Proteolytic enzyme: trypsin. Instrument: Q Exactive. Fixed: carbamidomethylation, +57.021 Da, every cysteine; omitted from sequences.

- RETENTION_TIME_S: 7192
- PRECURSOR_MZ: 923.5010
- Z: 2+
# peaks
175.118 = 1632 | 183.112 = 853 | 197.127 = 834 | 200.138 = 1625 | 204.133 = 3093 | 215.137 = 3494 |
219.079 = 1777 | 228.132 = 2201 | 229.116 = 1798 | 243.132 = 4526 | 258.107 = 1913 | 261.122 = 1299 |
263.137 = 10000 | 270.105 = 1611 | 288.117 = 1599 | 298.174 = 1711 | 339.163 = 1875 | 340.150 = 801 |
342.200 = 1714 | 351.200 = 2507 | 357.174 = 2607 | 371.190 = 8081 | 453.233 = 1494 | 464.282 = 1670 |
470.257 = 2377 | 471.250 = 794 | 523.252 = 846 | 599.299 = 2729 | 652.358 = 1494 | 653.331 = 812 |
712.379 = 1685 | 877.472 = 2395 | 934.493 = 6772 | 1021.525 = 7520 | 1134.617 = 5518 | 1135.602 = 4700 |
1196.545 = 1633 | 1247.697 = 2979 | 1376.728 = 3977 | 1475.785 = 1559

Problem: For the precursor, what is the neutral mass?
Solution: M = (m/z − 1.00728) × 2 = 1844.987 Da.

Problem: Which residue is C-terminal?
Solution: Lysine, written K.

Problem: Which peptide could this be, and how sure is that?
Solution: LEQVEILSGPQSTLFGK
Confidence: high

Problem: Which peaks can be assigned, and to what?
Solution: 204.133 = y2 +GK; 351.200 = y3 +F; 464.282 = y4 +L; 652.358 = y6 +ST; 877.472 = y8 +PQ; 934.493 = y9 +G; 1021.525 = y10 +S; 1134.617 = y11 +L; 1247.697 = y12 +I; 1376.728 = y13 +E; 1475.785 = y14 +V; 243.132 = b2 +LE; 371.190 = b3 +Q; 470.257 = b4 +V; 599.299 = b5 +E; 712.379 = b6 +I; 453.233 = b4-NH3; 215.137 = a2; 200.138 = int QV-CO; 228.132 = int QV; 229.116 = int VE; 258.107 = int EQ; 339.163 = int EQV-H2O; 342.200 = int VEI; 357.174 = int EQV

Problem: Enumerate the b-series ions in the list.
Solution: b2, b3, b4, b5 and b6.

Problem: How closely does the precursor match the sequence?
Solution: The theoretical m/z is 923.5015, which gives an error of -0.5 ppm.